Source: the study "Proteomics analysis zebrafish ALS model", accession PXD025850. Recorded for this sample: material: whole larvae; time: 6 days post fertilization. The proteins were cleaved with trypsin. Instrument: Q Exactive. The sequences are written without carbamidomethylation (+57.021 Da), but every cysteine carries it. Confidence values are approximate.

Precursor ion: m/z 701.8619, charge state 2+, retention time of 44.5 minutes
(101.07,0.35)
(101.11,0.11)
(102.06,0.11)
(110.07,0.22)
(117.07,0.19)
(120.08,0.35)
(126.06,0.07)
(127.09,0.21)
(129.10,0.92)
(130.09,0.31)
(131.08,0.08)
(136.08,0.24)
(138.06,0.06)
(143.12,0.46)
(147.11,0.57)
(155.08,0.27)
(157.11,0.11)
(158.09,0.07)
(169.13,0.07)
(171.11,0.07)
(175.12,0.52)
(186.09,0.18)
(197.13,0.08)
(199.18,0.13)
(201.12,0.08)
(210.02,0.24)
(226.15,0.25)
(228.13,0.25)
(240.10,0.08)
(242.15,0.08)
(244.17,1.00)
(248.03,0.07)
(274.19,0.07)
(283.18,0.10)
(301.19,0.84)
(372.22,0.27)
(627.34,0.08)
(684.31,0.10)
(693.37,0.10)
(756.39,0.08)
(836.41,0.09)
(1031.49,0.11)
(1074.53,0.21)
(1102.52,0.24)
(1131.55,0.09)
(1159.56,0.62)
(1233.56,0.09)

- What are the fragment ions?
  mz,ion
147.11,y1 +K
244.17,y2 +P
301.19,y3 +G
372.22,y4 +A
627.34,b5
756.39,b6 +E
1159.56,b11
129.10,y1-H2O
130.09,y1-NH3
226.15,y2-H2O
283.18,y3-H2O
101.11,imm. K
102.06,imm. E

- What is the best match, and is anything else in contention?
  1. RVELEESSTAGPK (confident)